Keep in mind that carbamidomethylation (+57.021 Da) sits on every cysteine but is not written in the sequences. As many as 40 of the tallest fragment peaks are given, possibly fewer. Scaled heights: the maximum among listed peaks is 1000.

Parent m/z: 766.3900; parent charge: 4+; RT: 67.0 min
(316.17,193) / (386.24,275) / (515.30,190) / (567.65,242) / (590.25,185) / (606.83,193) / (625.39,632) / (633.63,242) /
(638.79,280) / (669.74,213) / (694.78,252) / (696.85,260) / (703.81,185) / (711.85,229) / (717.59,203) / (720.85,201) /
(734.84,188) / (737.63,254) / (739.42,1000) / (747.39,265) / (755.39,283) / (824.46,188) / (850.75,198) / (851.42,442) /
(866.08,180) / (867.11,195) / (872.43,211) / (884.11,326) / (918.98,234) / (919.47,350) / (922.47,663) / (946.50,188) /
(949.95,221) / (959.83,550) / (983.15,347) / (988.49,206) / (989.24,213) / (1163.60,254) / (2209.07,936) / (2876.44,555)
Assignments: 625.39 (y_5+); 739.42 (y_6+); 606.83 (y_10++); 2209.07 (y_19+); 850.75 (y_22+++); 2876.44 (y_25+); 988.49 (y_26+++)
Peptide: VSLNVNNITNKDYFNGGWSTVNPQKPR
P(correct): 90%
Precursor error: -2.0 ppm; Explained intensity: 30%; Bonds covered: 7 of 26; Residues the ladder does not order: L3-V5, N6-I8, T9-G17, W18-V21, P23-R27

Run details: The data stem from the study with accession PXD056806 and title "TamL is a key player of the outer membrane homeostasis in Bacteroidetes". Sample source (organism): Flavobacterium johnsoniae. Sample details: medium: CYE medium. Proteins were proteolysed with trypsin. Instrument used: timsTOF Pro.